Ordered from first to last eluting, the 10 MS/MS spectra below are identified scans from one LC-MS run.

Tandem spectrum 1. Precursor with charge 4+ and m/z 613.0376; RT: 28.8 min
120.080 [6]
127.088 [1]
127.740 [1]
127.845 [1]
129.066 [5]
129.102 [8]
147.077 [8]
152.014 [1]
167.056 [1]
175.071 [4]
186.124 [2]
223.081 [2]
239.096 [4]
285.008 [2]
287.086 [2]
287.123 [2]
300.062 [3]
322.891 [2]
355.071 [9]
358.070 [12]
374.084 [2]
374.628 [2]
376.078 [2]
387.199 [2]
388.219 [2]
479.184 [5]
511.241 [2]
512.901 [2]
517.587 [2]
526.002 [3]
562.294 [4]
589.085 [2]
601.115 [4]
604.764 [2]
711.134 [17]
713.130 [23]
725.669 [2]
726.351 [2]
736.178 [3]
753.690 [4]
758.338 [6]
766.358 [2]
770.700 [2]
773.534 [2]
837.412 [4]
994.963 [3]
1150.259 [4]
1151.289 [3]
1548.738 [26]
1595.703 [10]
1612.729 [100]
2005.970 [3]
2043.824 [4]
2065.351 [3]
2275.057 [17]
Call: SSTGKTFQPGSWM(ox)PRDGKSHNQ, 90%
Formula: C103H157N33O35S; Explained intensity: 57%
Fragment annotation:
120.080 [6] immonium F
127.088 [1] none
127.740 [1] none
127.845 [1] none
129.066 [5] y1-H2O
129.102 [8] none
147.077 [8] y1
152.014 [1] none
167.056 [1] none
175.071 [4] b2
186.124 [2] internal GK
223.081 [2] none
239.096 [4] none
285.008 [2] none
287.086 [2] none
287.123 [2] none
300.062 [3] none
322.891 [2] none
355.071 [9] none
358.070 [12] none
374.084 [2] none
374.628 [2] none
376.078 [2] none
387.199 [2] none
388.219 [2] internal TGKT
479.184 [5] none
511.241 [2] y9-NH3++
512.901 [2] none
517.587 [2] none
526.002 [3] none
562.294 [4] b6
589.085 [2] none
601.115 [4] none
604.764 [2] none
711.134 [17] none
713.130 [23] none
725.669 [2] none
726.351 [2] none
736.178 [3] none
753.690 [4] none
758.338 [6] y13++
766.358 [2] none
770.700 [2] none
773.534 [2] none
837.412 [4] b8
994.963 [3] y17++
1150.259 [4] none
1151.289 [3] none
1548.738 [26] y14-CH4SO
1595.703 [10] y14-NH3
1612.729 [100] y14
2005.970 [3] none
2043.824 [4] none
2065.351 [3] none
2275.057 [17] y20

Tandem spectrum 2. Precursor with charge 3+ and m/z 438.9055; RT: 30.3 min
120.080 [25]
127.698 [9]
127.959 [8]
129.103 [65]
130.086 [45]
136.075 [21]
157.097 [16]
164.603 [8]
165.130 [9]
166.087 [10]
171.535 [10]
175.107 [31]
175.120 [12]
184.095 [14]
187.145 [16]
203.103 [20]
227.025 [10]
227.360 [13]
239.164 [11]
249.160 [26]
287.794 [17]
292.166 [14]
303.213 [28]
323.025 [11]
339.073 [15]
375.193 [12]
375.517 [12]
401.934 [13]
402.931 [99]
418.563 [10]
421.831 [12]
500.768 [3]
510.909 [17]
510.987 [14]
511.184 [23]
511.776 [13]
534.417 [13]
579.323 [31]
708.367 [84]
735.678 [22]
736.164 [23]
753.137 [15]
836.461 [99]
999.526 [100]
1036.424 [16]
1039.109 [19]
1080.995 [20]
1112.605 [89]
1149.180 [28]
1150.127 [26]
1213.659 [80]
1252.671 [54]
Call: TTIYKEFEKR, 99%
Formula: C60H95N15O18; Explained intensity: 45%
Fragment annotation:
120.080 [25] immonium F
127.698 [9] none
127.959 [8] none
129.103 [65] none
130.086 [45] none
136.075 [21] immonium Y
157.097 [16] none
164.603 [8] none
165.130 [9] none
166.087 [10] none
171.535 [10] none
175.107 [31] a2
175.120 [12] y1
184.095 [14] none
187.145 [16] none
203.103 [20] b2
227.025 [10] none
227.360 [13] none
239.164 [11] none
249.160 [26] none
287.794 [17] none
292.166 [14] internal YK
303.213 [28] y2
323.025 [11] none
339.073 [15] none
375.193 [12] none
375.517 [12] none
401.934 [13] none
402.931 [99] none
418.563 [10] none
421.831 [12] none
500.768 [3] none
510.909 [17] none
510.987 [14] none
511.184 [23] none
511.776 [13] none
534.417 [13] none
579.323 [31] y4
708.367 [84] y5
735.678 [22] none
736.164 [23] none
753.137 [15] none
836.461 [99] y6
999.526 [100] y7
1036.424 [16] none
1039.109 [19] none
1080.995 [20] none
1112.605 [89] y8
1149.180 [28] none
1150.127 [26] none
1213.659 [80] y9
1252.671 [54] none

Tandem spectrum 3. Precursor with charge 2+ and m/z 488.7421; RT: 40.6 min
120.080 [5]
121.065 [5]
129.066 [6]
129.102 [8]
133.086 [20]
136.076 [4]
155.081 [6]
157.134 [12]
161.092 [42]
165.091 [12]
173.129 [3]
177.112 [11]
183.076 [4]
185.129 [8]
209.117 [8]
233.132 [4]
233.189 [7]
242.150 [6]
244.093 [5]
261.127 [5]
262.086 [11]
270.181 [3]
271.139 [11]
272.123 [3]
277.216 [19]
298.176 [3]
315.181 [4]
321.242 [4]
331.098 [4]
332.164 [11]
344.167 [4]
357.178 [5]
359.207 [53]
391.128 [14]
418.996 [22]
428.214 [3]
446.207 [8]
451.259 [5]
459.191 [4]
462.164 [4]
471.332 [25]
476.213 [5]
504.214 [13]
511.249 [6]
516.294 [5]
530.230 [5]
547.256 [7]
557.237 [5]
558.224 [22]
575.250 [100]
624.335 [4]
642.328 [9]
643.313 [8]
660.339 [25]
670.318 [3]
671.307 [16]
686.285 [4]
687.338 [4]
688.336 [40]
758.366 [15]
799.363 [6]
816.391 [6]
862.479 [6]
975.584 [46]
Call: ALM(ox)NEIQAA, 99%
Formula: C40H69N11O15S; Explained intensity: 48%
Fragment annotation:
120.080 [5] none
121.065 [5] none
129.066 [6] none
129.102 [8] none
133.086 [20] none
136.076 [4] none
155.081 [6] none
157.134 [12] a2
161.092 [42] y2
165.091 [12] none
173.129 [3] none
177.112 [11] none
183.076 [4] none
185.129 [8] b2
209.117 [8] none
233.132 [4] none
233.189 [7] none
242.150 [6] none
244.093 [5] none
261.127 [5] none
262.086 [11] none
270.181 [3] none
271.139 [11] y3-H2O
272.123 [3] y3-NH3
277.216 [19] none
298.176 [3] none
315.181 [4] none
321.242 [4] none
331.098 [4] none
332.164 [11] b3
344.167 [4] none
357.178 [5] internal NEI
359.207 [53] none
391.128 [14] internal M(ox)NE
418.996 [22] none
428.214 [3] none
446.207 [8] b4
451.259 [5] none
459.191 [4] none
462.164 [4] none
471.332 [25] none
476.213 [5] none
504.214 [13] internal LM(ox)NE
511.249 [6] b5-CH4SO
516.294 [5] none
530.230 [5] none
547.256 [7] a5
557.237 [5] b5-H2O
558.224 [22] b5-NH3
575.250 [100] b5
624.335 [4] b6-CH4SO
642.328 [9] none
643.313 [8] none
660.339 [25] a6
670.318 [3] b6-H2O
671.307 [16] b6-NH3
686.285 [4] none
687.338 [4] none
688.336 [40] b6
758.366 [15] none
799.363 [6] b7-NH3
816.391 [6] b7
862.479 [6] none
975.584 [46] none

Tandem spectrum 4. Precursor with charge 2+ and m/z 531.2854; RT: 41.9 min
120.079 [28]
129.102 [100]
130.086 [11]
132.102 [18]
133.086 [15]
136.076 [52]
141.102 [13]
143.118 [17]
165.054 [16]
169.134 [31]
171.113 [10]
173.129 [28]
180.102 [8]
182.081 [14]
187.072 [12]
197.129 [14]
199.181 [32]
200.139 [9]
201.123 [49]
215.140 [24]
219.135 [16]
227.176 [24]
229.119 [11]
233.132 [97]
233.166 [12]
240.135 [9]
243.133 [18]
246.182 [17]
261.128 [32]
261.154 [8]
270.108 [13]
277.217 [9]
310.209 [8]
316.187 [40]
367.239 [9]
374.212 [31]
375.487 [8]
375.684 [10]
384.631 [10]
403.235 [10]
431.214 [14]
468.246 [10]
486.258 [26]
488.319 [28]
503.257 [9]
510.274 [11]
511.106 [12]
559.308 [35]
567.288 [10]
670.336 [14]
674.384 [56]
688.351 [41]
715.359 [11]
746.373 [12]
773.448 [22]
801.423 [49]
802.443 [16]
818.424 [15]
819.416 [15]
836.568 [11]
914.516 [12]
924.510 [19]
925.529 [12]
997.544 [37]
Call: M(ox)LIEKDPSL, 99%
Formula: C46H80N10O16S; Explained intensity: 37%
Fragment annotation:
120.079 [28] none
129.102 [100] none
130.086 [11] none
132.102 [18] y1
133.086 [15] none
136.076 [52] none
141.102 [13] none
143.118 [17] none
165.054 [16] none
169.134 [31] none
171.113 [10] none
173.129 [28] none
180.102 [8] none
182.081 [14] none
187.072 [12] none
197.129 [14] b2-CH4SO
199.181 [32] none
200.139 [9] none
201.123 [49] y2-H2O
215.140 [24] none
219.135 [16] y2
227.176 [24] none
229.119 [11] none
233.132 [97] a2
233.166 [12] none
240.135 [9] none
243.133 [18] none
246.182 [17] none
261.128 [32] b2
261.154 [8] none
270.108 [13] none
277.217 [9] none
310.209 [8] none
316.187 [40] y3
367.239 [9] none
374.212 [31] b3
375.487 [8] none
375.684 [10] none
384.631 [10] none
403.235 [10] none
431.214 [14] y4
468.246 [10] none
486.258 [26] internal IEKD
488.319 [28] none
503.257 [9] b4
510.274 [11] none
511.106 [12] none
559.308 [35] y5
567.288 [10] none
670.336 [14] y6-H2O
674.384 [56] none
688.351 [41] y6
715.359 [11] none
746.373 [12] b6
773.448 [22] none
801.423 [49] y7
802.443 [16] none
818.424 [15] none
819.416 [15] none
836.568 [11] none
914.516 [12] y8
924.510 [19] none
925.529 [12] none
997.544 [37] none

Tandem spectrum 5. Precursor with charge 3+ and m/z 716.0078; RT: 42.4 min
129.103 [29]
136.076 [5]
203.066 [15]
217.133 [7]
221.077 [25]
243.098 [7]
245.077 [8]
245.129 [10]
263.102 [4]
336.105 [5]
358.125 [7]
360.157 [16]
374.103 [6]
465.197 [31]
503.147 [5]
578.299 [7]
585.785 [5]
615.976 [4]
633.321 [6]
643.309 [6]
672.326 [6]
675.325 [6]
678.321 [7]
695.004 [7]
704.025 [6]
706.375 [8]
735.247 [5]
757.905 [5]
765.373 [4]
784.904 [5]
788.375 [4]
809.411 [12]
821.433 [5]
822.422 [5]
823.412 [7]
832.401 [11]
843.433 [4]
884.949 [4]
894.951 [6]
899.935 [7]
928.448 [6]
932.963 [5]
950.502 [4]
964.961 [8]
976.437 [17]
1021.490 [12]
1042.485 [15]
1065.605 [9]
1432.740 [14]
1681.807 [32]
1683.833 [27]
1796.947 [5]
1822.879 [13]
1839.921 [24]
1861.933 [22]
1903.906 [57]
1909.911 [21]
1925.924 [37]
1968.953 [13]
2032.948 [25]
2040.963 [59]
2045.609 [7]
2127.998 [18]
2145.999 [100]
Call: (ac)-AEDM(ox)ETKIKNYKTAPFDS, 99%
Formula: C93H144N22O34S; Explained intensity: 68%
Fragment annotation:
129.103 [29] none
136.076 [5] immonium Y
203.066 [15] y2-H2O
217.133 [7] internal PF-CO
221.077 [25] y2
243.098 [7] b2
245.077 [8] internal ED
245.129 [10] internal PF
263.102 [4] internal FD
336.105 [5] none
358.125 [7] b3
360.157 [16] internal PFD
374.103 [6] none
465.197 [31] y4
503.147 [5] none
578.299 [7] none
585.785 [5] y10++
615.976 [4] none
633.321 [6] y11-H2O++
643.309 [6] none
672.326 [6] none
675.325 [6] none
678.321 [7] y17+++
695.004 [7] none
704.025 [6] none
706.375 [8] y12++
735.247 [5] b6
757.905 [5] none
765.373 [4] y7
784.904 [5] none
788.375 [4] none
809.411 [12] none
821.433 [5] y14++
822.422 [5] none
823.412 [7] none
832.401 [11] b14-H2O++
843.433 [4] none
884.949 [4] none
894.951 [6] y15++
899.935 [7] none
928.448 [6] y8
932.963 [5] none
950.502 [4] none
964.961 [8] none
976.437 [17] b8
1021.490 [12] none
1042.485 [15] y9
1065.605 [9] none
1432.740 [14] none
1681.807 [32] b14
1683.833 [27] none
1796.947 [5] none
1822.879 [13] none
1839.921 [24] y16-CH4SO
1861.933 [22] b16-CH4SO
1903.906 [57] y16
1909.911 [21] none
1925.924 [37] b16
1968.953 [13] y17-CH4SO
2032.948 [25] y17
2040.963 [59] b17
2045.609 [7] none
2127.998 [18] none
2145.999 [100] precursor

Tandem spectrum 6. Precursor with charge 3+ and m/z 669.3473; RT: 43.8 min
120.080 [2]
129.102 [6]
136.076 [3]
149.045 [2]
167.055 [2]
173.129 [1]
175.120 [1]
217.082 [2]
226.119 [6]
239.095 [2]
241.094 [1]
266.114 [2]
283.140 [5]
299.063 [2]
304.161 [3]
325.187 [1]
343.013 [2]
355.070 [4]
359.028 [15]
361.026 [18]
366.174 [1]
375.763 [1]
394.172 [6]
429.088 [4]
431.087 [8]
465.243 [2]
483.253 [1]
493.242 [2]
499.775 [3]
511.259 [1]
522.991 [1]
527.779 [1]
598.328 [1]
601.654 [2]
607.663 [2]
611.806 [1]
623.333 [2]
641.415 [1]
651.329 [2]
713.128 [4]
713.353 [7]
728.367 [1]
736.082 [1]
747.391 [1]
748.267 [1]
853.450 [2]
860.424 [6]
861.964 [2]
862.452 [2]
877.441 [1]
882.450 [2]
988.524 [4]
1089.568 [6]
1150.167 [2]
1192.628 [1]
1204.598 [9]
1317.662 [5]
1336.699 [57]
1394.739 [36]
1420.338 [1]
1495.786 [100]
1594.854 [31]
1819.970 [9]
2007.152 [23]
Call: EGPQVTGPIEVPAARAEER, 99%
Formula: C85H140N26O30; Explained intensity: 50%
Fragment annotation:
120.080 [2] none
129.102 [6] none
136.076 [3] none
149.045 [2] none
167.055 [2] none
173.129 [1] none
175.120 [1] y1
217.082 [2] none
226.119 [6] internal PQ
239.095 [2] none
241.094 [1] none
266.114 [2] b3-H2O
283.140 [5] internal GPQ
299.063 [2] none
304.161 [3] y2
325.187 [1] internal PQV
343.013 [2] none
355.070 [4] none
359.028 [15] none
361.026 [18] none
366.174 [1] none
375.763 [1] none
394.172 [6] b4-H2O
429.088 [4] none
431.087 [8] none
465.243 [2] none
483.253 [1] none
493.242 [2] b5-H2O
499.775 [3] y9++
511.259 [1] b5
522.991 [1] none
527.779 [1] none
598.328 [1] none
601.654 [2] none
607.663 [2] none
611.806 [1] none
623.333 [2] none
641.415 [1] none
651.329 [2] none
713.128 [4] none
713.353 [7] none
728.367 [1] none
736.082 [1] none
747.391 [1] none
748.267 [1] none
853.450 [2] y16-NH3++
860.424 [6] none
861.964 [2] y16++
862.452 [2] none
877.441 [1] none
882.450 [2] y8-NH3
988.524 [4] none
1089.568 [6] b11-H2O
1150.167 [2] none
1192.628 [1] none
1204.598 [9] none
1317.662 [5] none
1336.699 [57] none
1394.739 [36] y13
1420.338 [1] none
1495.786 [100] y14
1594.854 [31] y15
1819.970 [9] y17
2007.152 [23] none
Probably co-isolated: REIAQDFKTDL [z=2] - b5 (598.328); b7 (860.424); b8 (988.524); b10 (1204.598)

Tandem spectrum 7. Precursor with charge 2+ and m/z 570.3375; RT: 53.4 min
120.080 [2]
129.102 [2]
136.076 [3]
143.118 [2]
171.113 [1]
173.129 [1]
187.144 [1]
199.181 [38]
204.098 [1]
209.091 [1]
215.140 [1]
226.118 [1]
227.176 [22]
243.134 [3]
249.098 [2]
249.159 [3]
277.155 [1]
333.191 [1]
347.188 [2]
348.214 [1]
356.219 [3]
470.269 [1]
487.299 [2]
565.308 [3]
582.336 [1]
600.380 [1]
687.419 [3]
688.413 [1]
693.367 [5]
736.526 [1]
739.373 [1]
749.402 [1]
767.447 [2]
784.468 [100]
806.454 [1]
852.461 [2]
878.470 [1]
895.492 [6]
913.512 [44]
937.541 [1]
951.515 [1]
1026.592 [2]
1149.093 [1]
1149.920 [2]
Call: IIEPSLRQLA, 99%
Formula: C51H90N14O15; Explained intensity: 83%
Fragment annotation:
120.080 [2] none
129.102 [2] none
136.076 [3] none
143.118 [2] none
171.113 [1] none
173.129 [1] none
187.144 [1] none
199.181 [38] a2
204.098 [1] none
209.091 [1] none
215.140 [1] internal IE-CO
226.118 [1] none
227.176 [22] b2
243.134 [3] internal IE
249.098 [2] none
249.159 [3] none
277.155 [1] none
333.191 [1] none
347.188 [2] none
348.214 [1] none
356.219 [3] b3
470.269 [1] y4-NH3
487.299 [2] y4
565.308 [3] none
582.336 [1] internal PSLRQ
600.380 [1] y5
687.419 [3] y6
688.413 [1] none
693.367 [5] none
736.526 [1] none
739.373 [1] none
749.402 [1] none
767.447 [2] y7-NH3
784.468 [100] y7
806.454 [1] none
852.461 [2] none
878.470 [1] none
895.492 [6] y8-H2O
913.512 [44] y8
937.541 [1] b8
951.515 [1] none
1026.592 [2] y9
1149.093 [1] none
1149.920 [2] none

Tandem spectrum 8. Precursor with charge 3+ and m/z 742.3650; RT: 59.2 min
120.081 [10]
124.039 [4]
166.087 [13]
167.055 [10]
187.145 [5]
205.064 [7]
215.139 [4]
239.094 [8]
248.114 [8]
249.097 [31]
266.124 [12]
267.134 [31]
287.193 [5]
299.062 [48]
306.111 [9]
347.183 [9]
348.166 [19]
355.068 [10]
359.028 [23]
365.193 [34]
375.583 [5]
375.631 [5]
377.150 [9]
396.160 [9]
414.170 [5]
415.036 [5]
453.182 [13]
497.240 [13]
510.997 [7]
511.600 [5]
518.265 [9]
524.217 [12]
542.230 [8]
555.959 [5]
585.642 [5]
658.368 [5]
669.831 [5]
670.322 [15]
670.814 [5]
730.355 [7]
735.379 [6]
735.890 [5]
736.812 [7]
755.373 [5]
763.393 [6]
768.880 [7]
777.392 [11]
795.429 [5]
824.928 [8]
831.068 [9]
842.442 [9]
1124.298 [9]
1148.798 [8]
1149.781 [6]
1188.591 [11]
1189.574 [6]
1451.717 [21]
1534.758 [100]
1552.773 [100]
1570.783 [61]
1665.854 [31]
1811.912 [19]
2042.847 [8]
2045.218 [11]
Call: QHVPTLHPTSEELTIAGM(ox)TF, 90%
Formula: C98H153N25O32S; Explained intensity: 58%
Fragment annotation:
120.081 [10] immonium F
124.039 [4] none
166.087 [13] y1
167.055 [10] none
187.145 [5] internal TL-CO
205.064 [7] internal GM(ox)
215.139 [4] internal TL
239.094 [8] none
248.114 [8] b2-H2O
249.097 [31] b2-NH3
266.124 [12] b2
267.134 [31] y2
287.193 [5] none
299.062 [48] none
306.111 [9] internal GM(ox)T
347.183 [9] b3-H2O
348.166 [19] b3-NH3
355.068 [10] none
359.028 [23] none
365.193 [34] b3
375.583 [5] none
375.631 [5] none
377.150 [9] internal AGM(ox)T
396.160 [9] y3-H2O
414.170 [5] y3
415.036 [5] none
453.182 [13] y4-H2O
497.240 [13] none
510.997 [7] none
511.600 [5] none
518.265 [9] none
524.217 [12] y5-H2O
542.230 [8] y5
555.959 [5] none
585.642 [5] none
658.368 [5] b6-H2O
669.831 [5] b12-H2O++
670.322 [15] b12-NH3++
670.814 [5] none
730.355 [7] none
735.379 [6] b13++
735.890 [5] none
736.812 [7] none
755.373 [5] none
763.393 [6] none
768.880 [7] none
777.392 [11] b14-NH3++
795.429 [5] b7-H2O
824.928 [8] none
831.068 [9] none
842.442 [9] b15++
1124.298 [9] none
1148.798 [8] none
1149.781 [6] none
1188.591 [11] none
1189.574 [6] none
1451.717 [21] b13-H2O
1534.758 [100] none
1552.773 [100] b14-H2O
1570.783 [61] b14
1665.854 [31] b15-H2O
1811.912 [19] b17
2042.847 [8] none
2045.218 [11] none

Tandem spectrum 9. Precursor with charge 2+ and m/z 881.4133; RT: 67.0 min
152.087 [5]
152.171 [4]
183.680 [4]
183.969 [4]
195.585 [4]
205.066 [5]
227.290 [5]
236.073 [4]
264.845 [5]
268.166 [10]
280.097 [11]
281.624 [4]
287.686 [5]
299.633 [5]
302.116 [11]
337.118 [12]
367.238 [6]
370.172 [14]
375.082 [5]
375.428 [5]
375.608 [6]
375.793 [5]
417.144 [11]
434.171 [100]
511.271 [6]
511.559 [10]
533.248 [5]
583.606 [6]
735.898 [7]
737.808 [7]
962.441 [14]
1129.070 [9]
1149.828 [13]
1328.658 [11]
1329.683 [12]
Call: APVVPSSFNFGGPAPGM(ox)N, 90%
Formula: C79H116N20O24S; Explained intensity: 54%
Fragment annotation:
152.087 [5] none
152.171 [4] none
183.680 [4] none
183.969 [4] none
195.585 [4] none
205.066 [5] internal GM(ox)
227.290 [5] none
236.073 [4] none
264.845 [5] none
268.166 [10] b3
280.097 [11] y2
281.624 [4] none
287.686 [5] none
299.633 [5] none
302.116 [11] internal PGM(ox)
337.118 [12] y3
367.238 [6] b4
370.172 [14] y4-CH4SO
375.082 [5] none
375.428 [5] none
375.608 [6] none
375.793 [5] none
417.144 [11] y4-NH3
434.171 [100] y4
511.271 [6] none
511.559 [10] none
533.248 [5] none
583.606 [6] none
735.898 [7] none
737.808 [7] none
962.441 [14] none
1129.070 [9] none
1149.828 [13] none
1328.658 [11] b14
1329.683 [12] none

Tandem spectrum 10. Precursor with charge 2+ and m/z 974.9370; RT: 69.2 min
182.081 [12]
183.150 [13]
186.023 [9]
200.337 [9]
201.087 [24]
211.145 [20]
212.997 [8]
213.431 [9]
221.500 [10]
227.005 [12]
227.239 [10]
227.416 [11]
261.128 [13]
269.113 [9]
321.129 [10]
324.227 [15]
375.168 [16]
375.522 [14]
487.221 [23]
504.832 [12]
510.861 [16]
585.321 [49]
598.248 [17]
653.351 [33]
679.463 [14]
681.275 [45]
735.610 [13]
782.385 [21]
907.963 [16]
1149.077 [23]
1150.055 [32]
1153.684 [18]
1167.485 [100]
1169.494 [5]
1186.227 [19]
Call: AEEPLIEPLM(ox)EPEGESY, 90%
Formula: C85H129N17O33S; Explained intensity: 41%
Fragment annotation:
182.081 [12] y1
183.150 [13] none
186.023 [9] none
200.337 [9] none
201.087 [24] b2
211.145 [20] none
212.997 [8] none
213.431 [9] none
221.500 [10] none
227.005 [12] none
227.239 [10] none
227.416 [11] none
261.128 [13] none
269.113 [9] y2
321.129 [10] none
324.227 [15] internal PLI
375.168 [16] none
375.522 [14] none
487.221 [23] internal EPLM(ox)
504.832 [12] none
510.861 [16] none
585.321 [49] none
598.248 [17] none
653.351 [33] b6
679.463 [14] none
681.275 [45] y6
735.610 [13] none
782.385 [21] b7
907.963 [16] none
1149.077 [23] none
1150.055 [32] none
1153.684 [18] none
1167.485 [100] y10
1169.494 [5] none
1186.227 [19] none

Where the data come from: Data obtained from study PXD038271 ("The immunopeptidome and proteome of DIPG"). Sample: Homo sapiens. Cell pellets lysed in IGEPAL buffer; serial immunoaffinity capture (BB7.2 then W6/32); acid elution, 5 kDa filter, C18 desalting, iRT spike; nanoLC-MS/MS on Q Exactive Plus, DDA, HCD. Conditions of this sample: strain: SU-DIPG35; material: cultured cells; health: diffuse intrinsic pontine glioma; medium: tumor stem medium; extract: HLA-A2 peptide pull-down (BB7.2); method: Q Exactive Plus, nanoLC-MS/MS DDA. Note that the peptides were measured with no protease digestion.